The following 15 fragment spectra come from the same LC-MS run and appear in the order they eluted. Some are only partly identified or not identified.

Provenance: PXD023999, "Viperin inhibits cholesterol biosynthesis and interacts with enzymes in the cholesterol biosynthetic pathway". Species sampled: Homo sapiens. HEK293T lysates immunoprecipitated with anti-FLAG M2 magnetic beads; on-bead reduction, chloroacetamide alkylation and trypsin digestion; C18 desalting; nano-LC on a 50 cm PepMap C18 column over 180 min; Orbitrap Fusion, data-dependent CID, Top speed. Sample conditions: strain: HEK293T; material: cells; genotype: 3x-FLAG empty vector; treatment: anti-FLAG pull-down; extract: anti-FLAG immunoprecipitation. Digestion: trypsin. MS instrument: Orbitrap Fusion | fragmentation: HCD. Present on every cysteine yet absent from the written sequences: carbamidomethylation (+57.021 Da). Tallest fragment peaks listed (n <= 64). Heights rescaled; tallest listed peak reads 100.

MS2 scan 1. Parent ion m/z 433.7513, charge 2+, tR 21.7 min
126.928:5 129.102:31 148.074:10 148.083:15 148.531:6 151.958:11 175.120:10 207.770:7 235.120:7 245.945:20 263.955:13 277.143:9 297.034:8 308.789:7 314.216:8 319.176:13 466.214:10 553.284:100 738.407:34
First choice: KGKPHGSR, probability 98%
Theoretical neutral mass: 865.4882 Da
Bond coverage: 4 of 7
Protein's organism: Homo sapiens
Ion assignments: 175.120 = y1, 319.176 = y3, 553.284 = y5, 277.143 = y5++, 738.407 = y7, 314.216 = b3, 235.120 = int PH

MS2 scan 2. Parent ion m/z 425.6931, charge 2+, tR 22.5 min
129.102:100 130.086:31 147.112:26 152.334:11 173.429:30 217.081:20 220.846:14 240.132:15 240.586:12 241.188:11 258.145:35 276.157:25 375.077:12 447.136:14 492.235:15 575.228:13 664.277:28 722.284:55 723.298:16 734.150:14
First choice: KSEDDEK, probability 95%
Theoretical neutral mass: 849.3716 Da
Bond coverage: 3 of 6
Protein's organism: Homo sapiens
Ion assignments: 147.112 = y1, 276.157 = y2, 722.284 = y6, 575.228 = b5, 129.102 = y1-H2O, 130.086 = y1-NH3, 258.145 = y2-H2O, 447.136 = int SEDD

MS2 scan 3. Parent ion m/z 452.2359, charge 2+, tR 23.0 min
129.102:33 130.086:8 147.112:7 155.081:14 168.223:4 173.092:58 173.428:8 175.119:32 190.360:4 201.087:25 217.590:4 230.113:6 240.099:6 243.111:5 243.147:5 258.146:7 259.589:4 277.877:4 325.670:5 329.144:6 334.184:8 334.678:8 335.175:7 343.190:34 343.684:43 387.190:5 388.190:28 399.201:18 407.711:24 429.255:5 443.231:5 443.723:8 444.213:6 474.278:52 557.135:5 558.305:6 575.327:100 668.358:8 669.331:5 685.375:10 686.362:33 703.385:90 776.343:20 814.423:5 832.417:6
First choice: AEQTGNKR, probability 99%
Theoretical neutral mass: 902.4570 Da
Bond coverage: 4 of 7
Protein's organism: Homo sapiens
Ion assignments: 175.119 = y1, 474.278 = y4, 575.327 = y5, 703.385 = y6, 201.087 = b2, 329.144 = b3, 558.305 = y5-NH3, 685.375 = y6-H2O, 686.362 = y6-NH3, 343.190 = y6-H2O++, 343.684 = y6-NH3++, 814.423 = y7-H2O, 407.711 = y7-H2O++, 173.092 = a2, 443.231 = parent-H2O++, 443.723 = parent-NH3++, 230.113 = int QT, 243.147 = int NK

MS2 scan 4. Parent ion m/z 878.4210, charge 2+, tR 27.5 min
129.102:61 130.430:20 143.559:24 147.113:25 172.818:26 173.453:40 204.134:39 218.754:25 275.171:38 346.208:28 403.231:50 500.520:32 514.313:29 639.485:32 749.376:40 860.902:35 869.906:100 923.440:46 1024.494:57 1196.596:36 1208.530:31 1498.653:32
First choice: KEGTGSTATSSSSTAGAAGK, probability 90%
Theoretical neutral mass: 1754.8282 Da
Bond coverage: 8 of 19
Protein's organism: Homo sapiens
Ion assignments: 147.113 = y1, 204.134 = y2, 275.171 = y3, 346.208 = y4, 403.231 = y5, 749.376 = y9, 923.440 = y11, 1024.494 = y12, 129.102 = y1-H2O, 869.906 = parent-NH3++

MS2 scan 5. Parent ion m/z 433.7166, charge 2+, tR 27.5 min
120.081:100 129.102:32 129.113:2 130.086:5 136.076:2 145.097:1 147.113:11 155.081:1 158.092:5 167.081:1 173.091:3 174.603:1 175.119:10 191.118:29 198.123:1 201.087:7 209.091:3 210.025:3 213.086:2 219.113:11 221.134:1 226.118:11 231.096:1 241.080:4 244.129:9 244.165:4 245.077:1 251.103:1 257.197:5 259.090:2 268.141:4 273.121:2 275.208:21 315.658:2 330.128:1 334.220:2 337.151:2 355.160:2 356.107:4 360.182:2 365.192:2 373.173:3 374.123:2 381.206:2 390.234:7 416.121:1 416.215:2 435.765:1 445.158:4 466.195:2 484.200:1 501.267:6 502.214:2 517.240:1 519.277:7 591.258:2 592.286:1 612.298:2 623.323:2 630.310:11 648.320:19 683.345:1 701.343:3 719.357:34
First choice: FAEEDKK, probability 99%
Theoretical neutral mass: 865.4181 Da
Bond coverage: 6 of 6
Protein's organism: Homo sapiens
Ion assignments: 147.113 = y1, 275.208 = y2, 390.234 = y3, 519.277 = y4, 648.320 = y5, 719.357 = y6, 360.182 = y6++, 219.113 = b2, 129.102 = y1-H2O, 130.086 = y1-NH3, 257.197 = y2-H2O, 501.267 = y4-H2O, 630.310 = y5-H2O, 315.658 = y5-H2O++, 701.343 = y6-H2O, 191.118 = a2, 173.091 = int AE-CO, 201.087 = int AE, 231.096 = int EE-CO, 241.080 = int EE-H2O, 244.129 = int DK, 245.077 = int ED, 259.090 = int EE, 330.128 = int AEE, 355.160 = int EDK-H2O, 373.173 = int EDK, 445.158 = int AEED, 502.214 = int EEDK, 120.081 = immonium F

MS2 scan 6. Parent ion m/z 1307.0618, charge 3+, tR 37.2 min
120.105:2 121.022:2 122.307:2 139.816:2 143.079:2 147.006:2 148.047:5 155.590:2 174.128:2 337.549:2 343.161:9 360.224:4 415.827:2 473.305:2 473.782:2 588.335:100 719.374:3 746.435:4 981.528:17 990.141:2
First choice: unidentified

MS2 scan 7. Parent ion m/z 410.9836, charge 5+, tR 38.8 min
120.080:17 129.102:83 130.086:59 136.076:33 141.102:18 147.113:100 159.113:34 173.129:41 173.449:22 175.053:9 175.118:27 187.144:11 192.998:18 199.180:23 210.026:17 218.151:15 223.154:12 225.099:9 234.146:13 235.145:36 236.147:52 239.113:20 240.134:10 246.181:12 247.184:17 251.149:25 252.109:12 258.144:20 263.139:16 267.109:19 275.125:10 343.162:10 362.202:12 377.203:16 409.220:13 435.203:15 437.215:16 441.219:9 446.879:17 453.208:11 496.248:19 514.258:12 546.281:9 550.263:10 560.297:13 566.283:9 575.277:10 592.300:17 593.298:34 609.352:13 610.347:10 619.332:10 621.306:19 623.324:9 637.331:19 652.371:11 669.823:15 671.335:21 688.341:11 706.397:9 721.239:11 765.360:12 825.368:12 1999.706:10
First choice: unidentified

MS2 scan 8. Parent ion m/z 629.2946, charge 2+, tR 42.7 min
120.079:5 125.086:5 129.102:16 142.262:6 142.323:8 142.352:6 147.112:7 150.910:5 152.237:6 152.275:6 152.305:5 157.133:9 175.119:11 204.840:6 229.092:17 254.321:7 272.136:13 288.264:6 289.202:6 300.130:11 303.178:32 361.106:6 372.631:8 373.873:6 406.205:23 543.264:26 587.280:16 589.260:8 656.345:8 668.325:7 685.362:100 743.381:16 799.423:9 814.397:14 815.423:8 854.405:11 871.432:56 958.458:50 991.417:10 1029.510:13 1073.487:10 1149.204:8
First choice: GGNASGEPGLDQR, probability 99%
Theoretical neutral mass: 1256.5745 Da
Bond coverage: 7 of 12
Protein's organism: Homo sapiens
Ion assignments: 175.119 = y1, 303.178 = y2, 685.362 = y6, 814.397 = y7, 871.432 = y8, 958.458 = y9, 229.092 = b3, 300.130 = b4, 854.405 = y8-NH3, 272.136 = a4

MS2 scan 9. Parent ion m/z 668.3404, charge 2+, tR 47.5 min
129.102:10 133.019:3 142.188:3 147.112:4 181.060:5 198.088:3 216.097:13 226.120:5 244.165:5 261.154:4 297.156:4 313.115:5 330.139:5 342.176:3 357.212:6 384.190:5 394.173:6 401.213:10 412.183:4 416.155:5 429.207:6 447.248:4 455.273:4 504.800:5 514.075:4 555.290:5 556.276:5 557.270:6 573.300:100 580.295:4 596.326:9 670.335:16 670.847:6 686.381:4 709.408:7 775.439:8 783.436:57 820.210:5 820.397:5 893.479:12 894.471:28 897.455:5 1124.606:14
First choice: unknown

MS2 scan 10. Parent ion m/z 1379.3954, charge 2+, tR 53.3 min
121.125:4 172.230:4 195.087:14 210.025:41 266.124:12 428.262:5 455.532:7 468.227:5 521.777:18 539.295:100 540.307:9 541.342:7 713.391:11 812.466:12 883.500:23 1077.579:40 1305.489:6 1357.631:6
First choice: unassigned

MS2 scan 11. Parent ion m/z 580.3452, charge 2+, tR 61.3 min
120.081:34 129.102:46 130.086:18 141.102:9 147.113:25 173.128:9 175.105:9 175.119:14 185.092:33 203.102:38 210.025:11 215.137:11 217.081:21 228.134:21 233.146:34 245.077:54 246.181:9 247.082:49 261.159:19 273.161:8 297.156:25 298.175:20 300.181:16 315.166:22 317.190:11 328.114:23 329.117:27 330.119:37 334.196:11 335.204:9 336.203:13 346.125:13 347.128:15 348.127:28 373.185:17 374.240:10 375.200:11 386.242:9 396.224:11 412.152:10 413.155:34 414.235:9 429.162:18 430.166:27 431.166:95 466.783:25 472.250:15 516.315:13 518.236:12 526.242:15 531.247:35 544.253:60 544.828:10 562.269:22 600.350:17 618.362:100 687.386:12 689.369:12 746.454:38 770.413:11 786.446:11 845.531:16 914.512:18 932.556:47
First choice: AGVSVKPFQVK, probability 99%
Theoretical neutral mass: 1158.6761 Da
Bond coverage: 9 of 10
Protein's organism: Homo sapiens
Ion assignments: 147.113 = y1, 246.181 = y2, 374.240 = y3, 618.362 = y5, 746.454 = y6, 845.531 = y7, 932.556 = y8, 466.783 = y8++, 516.315 = y9++, 544.828 = y10++, 228.134 = b3, 315.166 = b4, 414.235 = b5, 786.446 = b8, 914.512 = b9, 129.102 = y1-H2O, 130.086 = y1-NH3, 297.156 = b4-H2O, 396.224 = b5-H2O, 386.242 = a5, 373.185 = int PFQ, 375.200 = int FQV, 120.081 = immonium F

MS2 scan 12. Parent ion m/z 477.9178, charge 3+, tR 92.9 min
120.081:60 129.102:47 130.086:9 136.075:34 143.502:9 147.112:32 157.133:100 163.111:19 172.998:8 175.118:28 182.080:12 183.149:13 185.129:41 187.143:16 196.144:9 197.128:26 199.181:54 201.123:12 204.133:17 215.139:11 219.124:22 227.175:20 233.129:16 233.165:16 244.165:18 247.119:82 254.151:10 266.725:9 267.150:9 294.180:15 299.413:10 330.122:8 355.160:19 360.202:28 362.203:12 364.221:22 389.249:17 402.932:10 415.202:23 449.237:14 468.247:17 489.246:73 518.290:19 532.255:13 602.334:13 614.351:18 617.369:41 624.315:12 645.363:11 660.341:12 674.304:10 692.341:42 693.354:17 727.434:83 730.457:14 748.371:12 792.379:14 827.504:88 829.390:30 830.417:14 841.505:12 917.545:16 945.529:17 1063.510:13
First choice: ALALSFHGWSGTGK, probability 99%
Theoretical neutral mass: 1430.7306 Da
Bond coverage: 8 of 13
Protein's organism: Homo sapiens
Ion assignments: 147.112 = y1, 204.133 = y2, 362.203 = y4, 449.237 = y5, 692.341 = y7, 829.390 = y8, 415.202 = y8++, 1063.510 = y10, 532.255 = y10++, 624.315 = y12++, 185.129 = b2, 129.102 = y1-H2O, 130.086 = y1-NH3, 157.133 = a2, 120.081 = immonium F

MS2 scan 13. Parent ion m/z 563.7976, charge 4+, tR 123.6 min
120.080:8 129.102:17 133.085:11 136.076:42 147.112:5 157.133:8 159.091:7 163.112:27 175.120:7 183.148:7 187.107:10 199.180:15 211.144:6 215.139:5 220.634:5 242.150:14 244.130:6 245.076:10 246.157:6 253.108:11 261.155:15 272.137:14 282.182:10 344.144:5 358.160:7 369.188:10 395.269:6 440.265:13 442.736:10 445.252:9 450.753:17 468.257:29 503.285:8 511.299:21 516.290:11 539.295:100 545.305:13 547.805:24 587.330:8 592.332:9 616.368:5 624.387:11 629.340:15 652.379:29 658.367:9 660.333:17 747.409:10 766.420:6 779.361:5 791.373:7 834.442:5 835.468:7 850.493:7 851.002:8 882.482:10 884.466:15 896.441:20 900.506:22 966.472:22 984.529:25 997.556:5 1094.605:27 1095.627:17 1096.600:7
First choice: RDPVALEDVYPIHMILENK, probability 99%
Theoretical neutral mass: 2251.1671 Da
Bond coverage: 15 of 18
Protein's organism: Homo sapiens
Ion assignments: 147.112 = y1, 261.155 = y2, 503.285 = y4, 616.368 = y5, 747.409 = y6, 884.466 = y7, 442.736 = y7++, 997.556 = y8, 1094.605 = y9, 547.805 = y9++, 629.340 = y10++, 272.137 = b2, 369.188 = b3, 468.257 = b4, 539.295 = b5, 652.379 = b6, 896.441 = b8, 129.102 = y1-H2O, 244.130 = y2-NH3, 440.265 = a4, 511.299 = a5, 624.387 = a6, 183.148 = int PI-CO, 211.144 = int PI, 245.076 = int ED, 344.144 = int EDV, 358.160 = int LED, 592.332 = int PIHMI, 136.076 = immonium Y

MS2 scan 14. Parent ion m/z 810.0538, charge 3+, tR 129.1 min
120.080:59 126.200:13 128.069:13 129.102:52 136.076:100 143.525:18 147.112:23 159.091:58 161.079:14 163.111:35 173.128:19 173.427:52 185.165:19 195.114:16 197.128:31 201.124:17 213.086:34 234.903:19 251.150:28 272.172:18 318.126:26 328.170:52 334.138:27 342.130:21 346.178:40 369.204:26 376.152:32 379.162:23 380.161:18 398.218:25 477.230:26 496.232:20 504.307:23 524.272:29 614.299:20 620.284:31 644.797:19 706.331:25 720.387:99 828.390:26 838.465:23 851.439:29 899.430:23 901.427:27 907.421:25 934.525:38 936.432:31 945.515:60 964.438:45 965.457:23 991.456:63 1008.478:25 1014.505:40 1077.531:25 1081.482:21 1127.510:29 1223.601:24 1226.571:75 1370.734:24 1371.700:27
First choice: unidentified
Several fragments fit a peptide of similar m/z: MDLEKPNYIVPDYMPVVYDK (3+), giving 147.112 = y1, 524.272 = y4, 828.390 = b7, 851.439 = y7, 991.456 = b8, 1226.571 = y10

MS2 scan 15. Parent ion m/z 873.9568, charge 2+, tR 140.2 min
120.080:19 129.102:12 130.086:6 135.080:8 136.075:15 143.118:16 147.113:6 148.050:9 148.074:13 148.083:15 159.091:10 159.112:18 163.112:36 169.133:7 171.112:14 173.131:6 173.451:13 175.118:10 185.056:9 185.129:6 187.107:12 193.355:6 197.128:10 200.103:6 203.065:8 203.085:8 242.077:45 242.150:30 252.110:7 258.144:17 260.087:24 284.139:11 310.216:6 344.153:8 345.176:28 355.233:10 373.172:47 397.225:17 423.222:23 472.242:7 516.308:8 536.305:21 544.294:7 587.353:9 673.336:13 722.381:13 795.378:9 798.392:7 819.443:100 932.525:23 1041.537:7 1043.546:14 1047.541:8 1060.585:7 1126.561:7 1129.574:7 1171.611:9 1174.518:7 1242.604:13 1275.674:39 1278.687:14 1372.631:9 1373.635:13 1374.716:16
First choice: DSGLVSQQLPWLFEK, probability 99%
Theoretical neutral mass: 1745.8988 Da
Bond coverage: 11 of 14
Protein's organism: Homo sapiens
Ion assignments: 147.113 = y1, 423.222 = y3, 536.305 = y4, 722.381 = y5, 819.443 = y6, 932.525 = y7, 1060.585 = y8, 1275.674 = y10, 1374.716 = y11, 203.065 = b2, 260.087 = b3, 373.172 = b4, 472.242 = b5, 129.102 = y1-H2O, 130.086 = y1-NH3, 258.144 = y2-H2O, 1043.546 = y8-NH3, 1171.611 = y9-NH3, 185.056 = b2-H2O, 242.077 = b3-H2O, 345.176 = a4, 143.118 = int GL-CO, 159.112 = int VS-CO, 171.112 = int GL, 187.107 = int VS, 242.150 = int QL, 284.139 = int PW, 397.225 = int LPW, 544.294 = int PWLF, 673.336 = int PWLFE, 120.080 = immonium F, 159.091 = immonium W